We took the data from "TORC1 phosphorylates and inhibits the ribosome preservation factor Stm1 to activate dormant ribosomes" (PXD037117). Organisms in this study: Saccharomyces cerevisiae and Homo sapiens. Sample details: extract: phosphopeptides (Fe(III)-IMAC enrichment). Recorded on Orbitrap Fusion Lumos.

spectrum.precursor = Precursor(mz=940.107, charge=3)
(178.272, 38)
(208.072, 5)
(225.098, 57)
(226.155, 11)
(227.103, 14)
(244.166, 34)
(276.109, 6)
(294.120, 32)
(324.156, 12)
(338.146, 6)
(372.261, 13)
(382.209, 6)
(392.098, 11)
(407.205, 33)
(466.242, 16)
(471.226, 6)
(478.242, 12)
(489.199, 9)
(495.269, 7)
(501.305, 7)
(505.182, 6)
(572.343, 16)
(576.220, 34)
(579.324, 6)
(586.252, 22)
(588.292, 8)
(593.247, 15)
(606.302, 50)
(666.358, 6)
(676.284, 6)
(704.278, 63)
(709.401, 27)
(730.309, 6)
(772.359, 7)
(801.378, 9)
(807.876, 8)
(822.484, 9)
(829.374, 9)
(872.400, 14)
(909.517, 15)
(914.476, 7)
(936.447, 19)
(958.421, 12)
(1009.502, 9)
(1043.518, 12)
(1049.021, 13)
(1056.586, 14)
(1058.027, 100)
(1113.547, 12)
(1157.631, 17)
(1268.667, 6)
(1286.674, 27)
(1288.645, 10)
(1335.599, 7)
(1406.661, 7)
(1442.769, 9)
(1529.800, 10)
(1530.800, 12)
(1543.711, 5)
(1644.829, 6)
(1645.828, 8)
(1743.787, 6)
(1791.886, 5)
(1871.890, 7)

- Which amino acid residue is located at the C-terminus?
  Lysine, symbol K.

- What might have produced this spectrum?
  SHS[Phospho]LAQPPEFDSGVETFSIHAEKPK - confident, 98%

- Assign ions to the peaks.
  225.098 is b2; 226.155 is y2-H2O; 227.103 is PE internal; 244.166 is y2; 294.120 is b3-H3PO4; 324.156 is PPE internal; 338.146 is HAE internal; 372.261 is y3; 392.098 is b3; 407.205 is b4-H3PO4; 466.242 is HAEK internal; 471.226 is PPEF internal; 478.242 is b5-H3PO4; 489.199 is PEFD internal; 501.305 is y4; 505.182 is b4; 572.343 is y5; 576.220 is b5; 579.324 is y10++; 586.252 is PPEFD internal; 606.302 is b6-H3PO4; 676.284 is a6; 704.278 is b6; 709.401 is y6; 822.484 is y7; 909.517 is y8; 1009.502 is y18++; 1049.021 is y19-H2O++; 1056.586 is y9; 1058.027 is y19++; 1113.547 is y20-NH3++; 1157.631 is y10; 1268.667 is y11-H2O; 1286.674 is y11; 1335.599 is b13-H3PO4; 1442.769 is y13; 1529.800 is y14; 1530.800 is y14 iso1; 1644.829 is y15; 1645.828 is y15 iso1; 1791.886 is y16

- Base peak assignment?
  m/z 1058.027 is y19++: the last 19 residues (PPEFDSGVETFSIHAEKPK), charge 2+.

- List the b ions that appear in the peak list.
  b2, b3, b4, b5 and b6.